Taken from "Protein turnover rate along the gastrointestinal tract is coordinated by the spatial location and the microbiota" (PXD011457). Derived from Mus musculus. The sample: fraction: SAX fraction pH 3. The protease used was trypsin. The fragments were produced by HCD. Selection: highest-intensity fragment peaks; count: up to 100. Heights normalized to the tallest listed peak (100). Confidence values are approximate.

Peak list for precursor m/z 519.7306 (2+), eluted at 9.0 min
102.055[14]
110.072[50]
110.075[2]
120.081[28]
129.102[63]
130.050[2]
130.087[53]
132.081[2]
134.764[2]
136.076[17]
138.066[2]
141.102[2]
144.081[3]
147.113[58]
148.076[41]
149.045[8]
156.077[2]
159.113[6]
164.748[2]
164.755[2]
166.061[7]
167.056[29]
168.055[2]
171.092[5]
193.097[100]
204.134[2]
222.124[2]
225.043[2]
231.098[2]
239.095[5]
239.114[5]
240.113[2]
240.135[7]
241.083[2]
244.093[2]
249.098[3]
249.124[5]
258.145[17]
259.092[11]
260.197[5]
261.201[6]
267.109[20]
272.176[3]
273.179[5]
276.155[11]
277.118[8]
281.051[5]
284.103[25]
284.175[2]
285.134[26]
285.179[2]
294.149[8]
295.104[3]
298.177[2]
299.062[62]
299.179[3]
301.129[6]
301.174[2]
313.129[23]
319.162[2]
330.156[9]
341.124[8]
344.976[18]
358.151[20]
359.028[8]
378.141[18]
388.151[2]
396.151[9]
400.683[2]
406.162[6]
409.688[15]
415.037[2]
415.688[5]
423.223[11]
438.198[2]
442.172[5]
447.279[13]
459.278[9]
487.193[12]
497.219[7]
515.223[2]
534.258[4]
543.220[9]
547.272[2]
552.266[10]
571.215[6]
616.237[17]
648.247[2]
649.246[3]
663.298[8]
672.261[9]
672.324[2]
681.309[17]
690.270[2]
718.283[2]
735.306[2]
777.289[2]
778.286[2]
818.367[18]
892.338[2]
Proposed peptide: [+57.0215]-YHEEFEK 0.90
Chemical formula: C47H63N11O16; Calculated monoisotopic mass: 1037.4454 Da; Mass error: +1.2 ppm; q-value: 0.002; From protein: LIM and SH3 domain protein 1 (Lasp1, Q61792); Protein's organism: Mus musculus; Measured neutral mass: 1037.447 Da
Fragment ions: 147.113 y1 +K; 276.155 y2 +E; 423.223 y3 +F; 552.266 y4 +E; 681.309 y5 +E; 818.367 y6 +H; 409.688 y6(2+); 358.151 b2 +[+57.0215]-YH; 487.193 b3 +E; 616.237 b4 +E; 129.102 y1-H2O; 130.087 y1-NH3; 258.145 y2-H2O; 534.258 y4-H2O; 663.298 y5-H2O; 400.683 y6-H2O(2+); 193.097 a1; 330.156 a2; 231.098 EE-CO internal; 239.114 HE-CO internal; 241.083 EE-H2O internal; 249.098 HE-H2O internal; 249.124 EF-CO internal; 259.092 EE internal; 267.109 HE internal; 277.118 EF internal; 378.141 HEE-H2O internal; 388.151 EEF-H2O internal; 396.151 HEE internal; 406.162 EEF internal; 543.220 HEEF internal; 102.055 imm(E); 110.072 imm(H); 120.081 imm(F); 136.076 imm(Y)